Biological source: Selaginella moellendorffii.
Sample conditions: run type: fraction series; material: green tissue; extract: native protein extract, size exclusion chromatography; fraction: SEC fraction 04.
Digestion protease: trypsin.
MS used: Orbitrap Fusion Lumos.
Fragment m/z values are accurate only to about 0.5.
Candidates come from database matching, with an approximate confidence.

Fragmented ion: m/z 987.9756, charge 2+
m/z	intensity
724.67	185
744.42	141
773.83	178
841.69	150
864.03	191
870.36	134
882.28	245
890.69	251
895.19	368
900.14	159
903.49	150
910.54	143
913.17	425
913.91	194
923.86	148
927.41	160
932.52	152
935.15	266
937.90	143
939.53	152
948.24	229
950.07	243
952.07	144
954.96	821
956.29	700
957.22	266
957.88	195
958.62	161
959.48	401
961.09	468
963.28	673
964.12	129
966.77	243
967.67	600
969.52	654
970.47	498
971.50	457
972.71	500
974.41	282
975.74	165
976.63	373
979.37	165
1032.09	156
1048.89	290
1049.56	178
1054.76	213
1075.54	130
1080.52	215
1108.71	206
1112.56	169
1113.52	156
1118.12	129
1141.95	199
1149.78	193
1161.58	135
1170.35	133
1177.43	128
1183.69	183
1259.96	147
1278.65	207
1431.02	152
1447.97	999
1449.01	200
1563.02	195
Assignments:
890.69 y8
1048.89 y10
1149.78 y11
1447.97 y14
724.67 y14++
1563.02 y15
910.54 b9-NH3
979.37 parent-H2O++
1449.01 y14 isotope
Rank 1: ALEVDPSNTSASDNLQSAR
Probability: 90%
PTMs: none
Calculated mass: 1973.9290 Da
Matched intensity: 15%
Bonds covered: 5 of 18
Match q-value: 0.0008
Protein's organism: Selaginella moellendorffii
Residues the ladder does not order: A1-V4, P6-N8, S10-A11, S12-R19